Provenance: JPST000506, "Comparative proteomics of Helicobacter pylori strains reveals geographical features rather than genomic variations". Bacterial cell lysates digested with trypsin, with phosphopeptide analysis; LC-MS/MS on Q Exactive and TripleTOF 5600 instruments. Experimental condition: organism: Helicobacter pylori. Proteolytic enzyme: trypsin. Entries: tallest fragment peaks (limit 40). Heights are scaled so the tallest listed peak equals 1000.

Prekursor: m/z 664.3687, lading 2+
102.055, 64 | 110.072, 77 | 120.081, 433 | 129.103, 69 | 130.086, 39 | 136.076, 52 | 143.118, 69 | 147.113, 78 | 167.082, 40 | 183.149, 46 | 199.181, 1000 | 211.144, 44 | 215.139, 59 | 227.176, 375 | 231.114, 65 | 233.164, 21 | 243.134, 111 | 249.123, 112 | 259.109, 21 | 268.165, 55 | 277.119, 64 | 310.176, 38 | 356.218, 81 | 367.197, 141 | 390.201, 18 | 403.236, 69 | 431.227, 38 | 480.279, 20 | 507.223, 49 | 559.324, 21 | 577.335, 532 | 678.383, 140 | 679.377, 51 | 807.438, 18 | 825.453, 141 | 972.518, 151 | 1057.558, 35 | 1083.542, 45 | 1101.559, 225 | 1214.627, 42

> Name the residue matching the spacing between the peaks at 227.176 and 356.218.
Measured gap 129.042 versus residue mass 129.043: a match to glutamate (E).

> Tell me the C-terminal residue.
K (lysine).

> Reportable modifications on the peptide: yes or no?
None.

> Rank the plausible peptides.
IIEFFTPLGYK - confident, 99%

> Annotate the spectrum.
199.18 [a2] | 577.34 [y5] | 120.08 [immonium F] | 227.18 [b2] | 1101.56 [y9] | 972.52 [y8] | 367.20 [y3] | 825.45 [y7] | 678.38 [y6] | 249.12 [FT internal] | 243.13 [IE internal] | 356.22 [b3] | 147.11 [y1] | 129.10 [y1-H2O] | 231.11 [FT-H2O internal] | 102.06 [immonium E] | 277.12 [EF internal] | 215.14 [IE-CO internal] | 268.17 [PLG internal] | 136.08 [immonium Y] | 183.15 [PL-CO internal] | 1083.54 [y9-H2O] | 211.14 [PL internal] | 130.09 [y1-NH3] | 431.23 [PLGY internal] | 310.18 [y2] | 259.11 [EF-H2O internal] | 480.28 [y4] | 807.44 [y7-H2O] | 390.20 [IEF internal]

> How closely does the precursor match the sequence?
Compared with the calculated m/z (664.3685), the error amounts to +0.4 ppm.